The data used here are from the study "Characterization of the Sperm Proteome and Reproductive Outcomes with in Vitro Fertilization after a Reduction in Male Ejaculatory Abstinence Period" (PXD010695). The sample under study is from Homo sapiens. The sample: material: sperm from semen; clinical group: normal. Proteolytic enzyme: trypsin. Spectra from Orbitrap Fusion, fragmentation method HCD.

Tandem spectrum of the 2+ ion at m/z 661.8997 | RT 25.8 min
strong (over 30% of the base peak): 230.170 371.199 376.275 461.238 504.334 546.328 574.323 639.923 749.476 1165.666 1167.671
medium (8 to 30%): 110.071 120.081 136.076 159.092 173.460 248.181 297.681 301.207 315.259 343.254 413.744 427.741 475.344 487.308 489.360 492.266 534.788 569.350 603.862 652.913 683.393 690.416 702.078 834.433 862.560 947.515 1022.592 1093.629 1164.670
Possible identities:
* (tmt)-AC(cam)IPYLK(tmt) (very strong)
Modifications: a TMT 6/10/11-plex tag on the N-terminus, carbamidomethylation on C2 and a TMT 6/10/11-plex tag on K7 | Explained intensity: 46% | Protein match: Hydroxysteroid dehydrogenase-like protein 2 (HSDL2, Q6YN16) | Measured neutral mass: 1321.785 Da | Order taken from the database: P4-Y5
Peak labels:
y1	376.28
y2	489.36
y4	749.48
y5	862.56
y6	1022.59
b1	301.21
b2	461.24
b3	574.32
b5	834.43
b6	947.52
a3	546.33
Y immonium	136.08
tag ion	230.17